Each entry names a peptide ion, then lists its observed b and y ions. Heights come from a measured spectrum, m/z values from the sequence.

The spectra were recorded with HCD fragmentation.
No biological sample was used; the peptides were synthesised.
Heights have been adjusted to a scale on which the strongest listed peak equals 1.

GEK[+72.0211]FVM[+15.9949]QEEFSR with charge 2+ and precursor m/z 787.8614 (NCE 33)
mz: 175.119 | i: 0.40 | ion: y1 / mz: 187.071 | i: 0.13 | ion: b2 / mz: 262.151 | i: 0.15 | ion: y2 /
mz: 387.187 | i: 1.00 | ion: b3 / mz: 409.219 | i: 0.23 | ion: y3 / mz: 471.703 | i: 0.04 | ion: y7²⁺ /
mz: 534.256 | i: 0.11 | ion: b4 / mz: 538.262 | i: 0.23 | ion: y4 / mz: 667.305 | i: 0.22 | ion: y5 /
mz: 795.363 | i: 0.36 | ion: y6 / mz: 942.399 | i: 0.52 | ion: y7 / mz: 1041.467 | i: 0.44 | ion: y8 /
mz: 1188.535 | i: 0.35 | ion: y9

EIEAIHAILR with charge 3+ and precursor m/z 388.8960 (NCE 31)
mz: 144.605 | i: 0.01 | ion: y2²⁺ / mz: 175.119 | i: 0.22 | ion: y1 / mz: 243.134 | i: 0.03 | ion: b2 /
mz: 288.203 | i: 0.10 | ion: y2 / mz: 305.195 | i: 1.00 | ion: y5²⁺ / mz: 361.737 | i: 0.19 | ion: y6²⁺ /
mz: 382.701 | i: 0.01 | ion: b7²⁺ / mz: 397.256 | i: 0.32 | ion: y7²⁺ / mz: 401.287 | i: 0.19 | ion: y3 /
mz: 461.777 | i: 0.28 | ion: y8²⁺ / mz: 472.324 | i: 0.56 | ion: y4 / mz: 556.298 | i: 0.01 | ion: b5 /
mz: 609.383 | i: 0.42 | ion: y5 / mz: 722.467 | i: 0.05 | ion: y6 / mz: 793.504 | i: 0.03 | ion: y7 /
mz: 922.547 | i: 0.01 | ion: y8

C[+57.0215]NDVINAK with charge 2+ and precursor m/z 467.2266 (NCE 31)
mz: 147.113 | i: 0.85 | ion: y1 / mz: 218.150 | i: 0.32 | ion: y2 / mz: 275.081 | i: 0.16 | ion: b2 /
mz: 332.193 | i: 0.56 | ion: y3 / mz: 390.108 | i: 0.38 | ion: b3 / mz: 445.277 | i: 1.00 | ion: y4 /
mz: 489.176 | i: 0.07 | ion: b4 / mz: 544.345 | i: 0.44 | ion: y5 / mz: 602.260 | i: 0.07 | ion: b5 /
mz: 659.372 | i: 0.72 | ion: y6 / mz: 716.303 | i: 0.02 | ion: b6 / mz: 773.415 | i: 0.24 | ion: y7

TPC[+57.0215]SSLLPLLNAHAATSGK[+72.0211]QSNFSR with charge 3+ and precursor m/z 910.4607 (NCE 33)
mz: 175.119 | i: 0.30 | ion: y1 / mz: 199.108 | i: 0.23 | ion: b2 / mz: 523.262 | i: 0.24 | ion: y4 /
mz: 731.855 | i: 0.15 | ion: y13²⁺ / mz: 767.374 | i: 0.09 | ion: y14²⁺ / mz: 986.006 | i: 1.00 | ion: y18²⁺ /
mz: 995.490 | i: 0.27 | ion: y8 / mz: 1042.548 | i: 0.18 | ion: y19²⁺ / mz: 1082.522 | i: 0.27 | ion: y9 /
mz: 1099.090 | i: 0.12 | ion: y20²⁺ / mz: 1142.606 | i: 0.21 | ion: y21²⁺ / mz: 1183.570 | i: 0.37 | ion: y10 /
mz: 1186.122 | i: 0.16 | ion: y22²⁺ / mz: 1254.607 | i: 0.64 | ion: y11 / mz: 1325.644 | i: 0.86 | ion: y12 /
mz: 1462.703 | i: 0.30 | ion: y13 / mz: 1647.783 | i: 0.20 | ion: y15

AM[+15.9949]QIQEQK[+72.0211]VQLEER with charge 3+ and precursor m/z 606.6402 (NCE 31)
mz: 175.119 | i: 1.00 | ion: y1 / mz: 219.080 | i: 0.20 | ion: b2 / mz: 304.162 | i: 0.14 | ion: y2 /
mz: 347.138 | i: 0.44 | ion: b3 / mz: 433.204 | i: 0.20 | ion: y3 / mz: 460.222 | i: 0.66 | ion: b4 /
mz: 487.269 | i: 0.01 | ion: y7²⁺ / mz: 523.253 | i: 0.26 | ion: b8²⁺ / mz: 546.288 | i: 0.71 | ion: y4 /
mz: 551.299 | i: 0.02 | ion: y8²⁺ / mz: 588.281 | i: 0.79 | ion: b5 / mz: 674.347 | i: 0.84 | ion: y5 /
mz: 693.358 | i: 0.06 | ion: b11²⁺ / mz: 717.324 | i: 0.12 | ion: b6 / mz: 736.391 | i: 0.07 | ion: y11²⁺ /
mz: 757.880 | i: 0.10 | ion: b12²⁺ / mz: 773.415 | i: 0.74 | ion: y6 / mz: 822.401 | i: 0.03 | ion: b13²⁺ /
mz: 845.382 | i: 0.24 | ion: b7 / mz: 973.531 | i: 0.26 | ion: y7 / mz: 1045.498 | i: 0.03 | ion: b8 /
mz: 1101.590 | i: 0.04 | ion: y8 / mz: 1144.567 | i: 0.08 | ion: b9 / mz: 1358.691 | i: 0.02 | ion: y10 /
mz: 1385.709 | i: 0.02 | ion: b11

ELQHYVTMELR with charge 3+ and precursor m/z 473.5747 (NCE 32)
mz: 175.119 | i: 0.56 | ion: y1 / mz: 209.126 | i: 0.02 | ion: y3²⁺ / mz: 243.134 | i: 0.07 | ion: b2 /
mz: 274.647 | i: 0.04 | ion: y4²⁺ / mz: 288.203 | i: 0.67 | ion: y2 / mz: 325.171 | i: 0.04 | ion: y5²⁺ /
mz: 336.161 | i: 0.03 | ion: b5²⁺ / mz: 417.246 | i: 0.71 | ion: y3 / mz: 508.251 | i: 0.09 | ion: b4 /
mz: 524.766 | i: 0.05 | ion: y8²⁺ / mz: 548.286 | i: 0.71 | ion: y4 / mz: 588.795 | i: 0.01 | ion: y9²⁺ /
mz: 649.334 | i: 1.00 | ion: y5 / mz: 671.315 | i: 0.08 | ion: b5 / mz: 748.402 | i: 0.14 | ion: y6 /
mz: 770.383 | i: 0.02 | ion: b6 / mz: 911.466 | i: 0.09 | ion: y7 / mz: 1002.471 | i: 0.01 | ion: b8 /
mz: 1048.524 | i: 0.01 | ion: y8

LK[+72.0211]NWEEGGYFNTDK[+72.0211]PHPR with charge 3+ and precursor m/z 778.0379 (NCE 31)
mz: 175.119 | i: 0.74 | ion: y1 / mz: 205.119 | i: 0.04 | ion: y3²⁺ / mz: 253.645 | i: 0.06 | ion: y4²⁺ /
mz: 272.172 | i: 0.72 | ion: y2 / mz: 314.207 | i: 0.84 | ion: b2 / mz: 353.703 | i: 0.12 | ion: y5²⁺ /
mz: 411.217 | i: 0.19 | ion: y6²⁺ / mz: 428.250 | i: 0.30 | ion: b3 / mz: 461.741 | i: 0.05 | ion: y7²⁺ /
mz: 465.222 | i: 0.03 | ion: b7²⁺ / mz: 506.283 | i: 1.00 | ion: y4 / mz: 592.296 | i: 0.13 | ion: y9²⁺ /
mz: 702.339 | i: 0.17 | ion: y11²⁺ / mz: 706.399 | i: 0.32 | ion: y5 / mz: 730.849 | i: 0.16 | ion: y12²⁺ /
mz: 756.344 | i: 0.02 | ion: b12²⁺ / mz: 795.371 | i: 0.10 | ion: y13²⁺ / mz: 813.857 | i: 0.02 | ion: b13²⁺ /
mz: 821.426 | i: 0.22 | ion: y6 / mz: 859.892 | i: 0.26 | ion: y14²⁺ / mz: 872.415 | i: 0.03 | ion: b6 /
mz: 929.436 | i: 0.01 | ion: b7 / mz: 952.932 | i: 0.13 | ion: y15²⁺ / mz: 962.442 | i: 0.01 | ion: b15²⁺ /
mz: 986.458 | i: 0.03 | ion: b8 / mz: 1009.953 | i: 0.12 | ion: y16²⁺ / mz: 1036.517 | i: 0.26 | ion: y8 /
mz: 1183.585 | i: 0.27 | ion: y9 / mz: 1403.670 | i: 0.02 | ion: y11 / mz: 1460.692 | i: 0.02 | ion: y12 /
mz: 1589.734 | i: 0.09 | ion: y13

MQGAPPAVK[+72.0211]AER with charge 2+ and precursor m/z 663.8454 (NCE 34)
mz: 175.119 | i: 0.24 | ion: y1 / mz: 260.106 | i: 0.20 | ion: b2 / mz: 317.128 | i: 0.44 | ion: b3 /
mz: 388.165 | i: 0.08 | ion: b4 / mz: 421.740 | i: 0.07 | ion: y7²⁺ / mz: 470.267 | i: 0.52 | ion: y8²⁺ /
mz: 512.268 | i: 0.07 | ion: b10²⁺ / mz: 534.296 | i: 0.05 | ion: y10²⁺ / mz: 575.315 | i: 0.06 | ion: y4 /
mz: 674.383 | i: 0.05 | ion: y5 / mz: 842.473 | i: 0.18 | ion: y7 / mz: 939.526 | i: 1.00 | ion: y8 /
mz: 1023.529 | i: 0.05 | ion: b10 / mz: 1067.584 | i: 0.46 | ion: y10